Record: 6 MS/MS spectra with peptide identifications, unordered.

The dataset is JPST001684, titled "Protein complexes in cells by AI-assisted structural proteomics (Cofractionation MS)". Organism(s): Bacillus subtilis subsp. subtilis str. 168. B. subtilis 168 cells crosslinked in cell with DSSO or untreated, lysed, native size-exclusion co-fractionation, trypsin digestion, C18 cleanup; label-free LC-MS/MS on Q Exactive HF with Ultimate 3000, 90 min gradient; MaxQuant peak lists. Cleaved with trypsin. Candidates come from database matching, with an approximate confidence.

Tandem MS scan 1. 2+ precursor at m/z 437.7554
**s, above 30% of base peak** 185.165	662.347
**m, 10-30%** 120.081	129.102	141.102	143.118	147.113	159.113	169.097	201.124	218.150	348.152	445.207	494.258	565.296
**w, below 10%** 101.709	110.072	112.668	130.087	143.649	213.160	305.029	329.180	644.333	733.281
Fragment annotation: immonium F = 120.081, y1-H2O = 129.102, y1-NH3 = 130.087, int(PA-CO) = 141.102, y1 = 147.113, int(PA) = 169.097, a2 = 185.165, y2-NH3 = 201.124, b2 = 213.160, y2 = 218.150, y3-H2O = 329.180, int(AFE) = 348.152, int(PAFE) = 445.207, y4 = 494.258, y5 = 565.296, y6-H2O = 644.333, y6 = 662.347
Proposed peptide: VLPAFEAK
Estimated probability: 0.99
Elemental formula: C42H67N9O11
Cleavages seen: 5 of 7

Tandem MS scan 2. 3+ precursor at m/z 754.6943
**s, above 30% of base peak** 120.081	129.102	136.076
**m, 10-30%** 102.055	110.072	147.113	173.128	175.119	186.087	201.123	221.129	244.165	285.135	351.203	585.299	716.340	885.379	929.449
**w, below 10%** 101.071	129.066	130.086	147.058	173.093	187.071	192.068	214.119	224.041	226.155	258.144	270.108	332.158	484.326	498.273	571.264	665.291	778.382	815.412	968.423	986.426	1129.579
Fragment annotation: immonium Q = 101.071, immonium E = 102.055, immonium H = 110.072, immonium F = 120.081, y1-H2O = 129.102, y1-NH3 = 130.086, y1 = 147.113, int(AT) = 173.093, int(TV-CO) = 173.128, int(QG) = 186.087, int(GE) = 187.071, int(TV) = 201.123, int(VN) = 214.119, b2 = 285.135, y3 = 351.203, y4 = 498.273, b5 = 571.264, y5 = 585.299, y6 = 716.340, y7 = 815.412, b8 = 885.379, y8 = 929.449, b9-H2O = 968.423, b9 = 986.426, y10 = 1129.579
Proposed peptide: HFATNQGETFTVNVMSFGFK
Estimated probability: 0.99
Elemental formula: C103H148N26O30S
Cleavages seen: 12 of 19
Protein match: Nucleotide-binding protein YvcJ (yvcJ, O06973)
Location: 162-181

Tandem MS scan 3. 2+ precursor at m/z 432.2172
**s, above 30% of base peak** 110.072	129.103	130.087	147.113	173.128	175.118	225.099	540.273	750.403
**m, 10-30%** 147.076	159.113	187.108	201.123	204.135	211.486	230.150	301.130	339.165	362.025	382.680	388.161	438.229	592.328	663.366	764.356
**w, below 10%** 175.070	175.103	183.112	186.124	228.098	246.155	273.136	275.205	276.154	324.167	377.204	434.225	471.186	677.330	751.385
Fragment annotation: immonium H = 110.072, y1-H2O = 129.103, y1-NH3 = 130.087, y1 = 147.113, a2 = 159.113, b2 = 187.108, y2 = 276.154, b3 = 324.167, y5 2+ = 339.165, y3 = 377.204, y6 2+ = 382.680, int(SHY) = 388.161, y4 = 540.273, y5 = 677.330, y6 = 764.356
Proposed peptide: VSHYTEK
Estimated probability: 0.99
Elemental formula: C38H58N10O13
Cleavages seen: 6 of 6
Protein match: UDP-N-acetylmuramoyl-tripeptide--D-alanyl-D-alanine ligase (murF, P96613)
Location: 411-417

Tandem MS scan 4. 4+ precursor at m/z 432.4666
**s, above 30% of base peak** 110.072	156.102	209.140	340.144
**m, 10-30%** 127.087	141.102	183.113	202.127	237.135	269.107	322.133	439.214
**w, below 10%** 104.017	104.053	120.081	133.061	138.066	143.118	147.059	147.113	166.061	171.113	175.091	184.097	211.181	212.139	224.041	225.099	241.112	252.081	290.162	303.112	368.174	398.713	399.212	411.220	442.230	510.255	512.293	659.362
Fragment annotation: immonium H = 110.072, immonium F = 120.081, a1 = 147.059, b2 = 303.112, y6 2+ = 398.713, y3 = 399.212, y7 2+ = 442.230, y4 = 512.293, y5 = 659.362
Proposed peptide: C[+71.0371]QSNQIVSHFLSHR
Estimated probability: 0.90
Protein match: Uncharacterized protein YjoA (yjoA, O34334)
Location: 2-15

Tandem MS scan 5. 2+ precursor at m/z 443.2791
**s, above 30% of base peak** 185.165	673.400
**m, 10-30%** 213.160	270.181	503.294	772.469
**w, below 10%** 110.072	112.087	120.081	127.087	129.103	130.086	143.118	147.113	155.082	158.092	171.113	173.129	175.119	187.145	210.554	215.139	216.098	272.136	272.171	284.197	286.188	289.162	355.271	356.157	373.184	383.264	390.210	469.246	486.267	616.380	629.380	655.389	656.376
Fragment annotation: immonium R-NH3 = 112.087, int(GI-CO) = 143.118, y1-NH3 = 158.092, int(GI) = 171.113, y1 = 175.119, a2 = 185.165, int(IT-CO) = 187.145, b2 = 213.160, int(IT) = 215.139, int(TN) = 216.098, b3 = 270.181, y2-NH3 = 272.136, int(GII) = 284.197, y2 = 289.162, a4 = 355.271, y3-NH3 = 373.184, b4 = 383.264, y3 = 390.210, y4-NH3 = 486.267, y4 = 503.294, y5 = 616.380, y6-H2O = 655.389, y6-NH3 = 656.376, y6 = 673.400, y7 = 772.469
Proposed peptide: LVGIITNR
Estimated probability: 0.99
Elemental formula: C39H72N12O11
Cleavages seen: 7 of 7
Protein match: Inosine-5'-monophosphate dehydrogenase (guaB, P21879)
Location: 134-141

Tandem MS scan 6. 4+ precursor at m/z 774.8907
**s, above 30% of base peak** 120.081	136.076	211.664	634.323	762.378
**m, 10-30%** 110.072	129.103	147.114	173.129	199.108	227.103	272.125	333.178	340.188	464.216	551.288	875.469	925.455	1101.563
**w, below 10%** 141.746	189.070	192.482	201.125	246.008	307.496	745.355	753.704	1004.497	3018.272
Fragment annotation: immonium H = 110.072, immonium F = 120.081, y1-H2O = 129.103, immonium Y = 136.076, y1 = 147.114, int(IS-CO) = 173.129, int(MG) = 189.070, int(PE-CO) = 199.108, int(IS) = 201.125, int(PE) = 227.103, b3 = 272.125, y3 = 333.178, int(PEL) = 340.188, y4 = 464.216, y10 2+ = 551.288, y6 = 634.323, y7-NH3 = 745.355, y7 = 762.378, y8 = 875.469, y9 = 1004.497, y10 = 1101.563
Proposed peptide: AAEISKFDLVTHMIYEFPELQGIMGEK
Estimated probability: 0.90
Elemental formula: C141H218N32O42S2
Cleavages seen: 9 of 26
Protein match: Glycine--tRNA ligase beta subunit (glyS, P54381)
Location: 389-415